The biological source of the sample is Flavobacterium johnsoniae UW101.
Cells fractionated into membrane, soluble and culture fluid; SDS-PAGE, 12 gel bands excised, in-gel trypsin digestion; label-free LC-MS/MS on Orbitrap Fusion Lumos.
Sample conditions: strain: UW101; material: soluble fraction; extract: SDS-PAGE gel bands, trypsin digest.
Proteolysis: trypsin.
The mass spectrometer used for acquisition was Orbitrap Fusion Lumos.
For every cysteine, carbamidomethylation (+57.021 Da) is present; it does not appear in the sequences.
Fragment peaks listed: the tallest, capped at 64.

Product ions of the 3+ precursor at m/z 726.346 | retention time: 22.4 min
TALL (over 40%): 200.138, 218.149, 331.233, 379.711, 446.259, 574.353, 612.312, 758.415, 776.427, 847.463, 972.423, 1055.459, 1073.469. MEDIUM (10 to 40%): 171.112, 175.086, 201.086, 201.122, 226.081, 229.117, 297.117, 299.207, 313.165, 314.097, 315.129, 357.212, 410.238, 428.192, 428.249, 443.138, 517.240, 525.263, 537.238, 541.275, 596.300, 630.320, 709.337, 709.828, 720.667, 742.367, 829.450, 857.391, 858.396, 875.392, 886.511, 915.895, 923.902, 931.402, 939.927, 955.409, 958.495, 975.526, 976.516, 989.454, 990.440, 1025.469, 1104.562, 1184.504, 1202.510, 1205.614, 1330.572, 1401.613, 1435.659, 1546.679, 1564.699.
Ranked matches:
  KAVENAEDDTEQAW[+15.9949]KDLAK (confidence 0.90)
Elemental formula: C92H145N25O36 | Calculated monoisotopic mass: 2176.0284 Da | Matched intensity: 77% | Bonds covered: 15 of 18 | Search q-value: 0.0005 | Residues whose order the peaks leave open: K1-A2, N5-A6, A18-K19
What each peak is: [(218.15, "y2"), (331.23, "y3"), (446.26, "y4"), (574.35, "y5"), (776.43, "y6"), (847.46, "y7"), (975.53, "y8"), (1104.56, "y9"), (1205.61, "y10"), (1435.66, "y12"), (1564.70, "y13"), (875.39, "y15^2+"), (989.45, "y17^2+"), (200.14, "b2"), (299.21, "b3"), (428.25, "b4"), (742.37, "b7"), (857.39, "b8"), (972.42, "b9"), (1073.47, "b10"), (537.24, "b10^2+"), (1202.51, "b11"), (1330.57, "b12"), (1401.61, "b13"), (923.90, "b16^2+"), (201.12, "y2-NH3"), (758.42, "y6-H2O"), (379.71, "y6-H2O^2+"), (829.45, "y7-H2O"), (958.50, "y8-NH3"), (709.34, "y12-H2O^2+"), (709.83, "y12-NH3^2+"), (931.40, "y16-NH3^2+"), (410.24, "b4-H2O"), (525.26, "b5-NH3"), (596.30, "b6-NH3"), (1055.46, "b10-H2O"), (1184.50, "b11-H2O"), (720.67, "parent-NH3^3+"), (171.11, "int. AV"), (201.09, "int. AE"), (229.12, "int. VE"), (297.12, "int. ENA-H2O"), (315.13, "int. ENA"), (357.21, "int. KDL"), (517.24, "int. AW[+15.9949]KD")]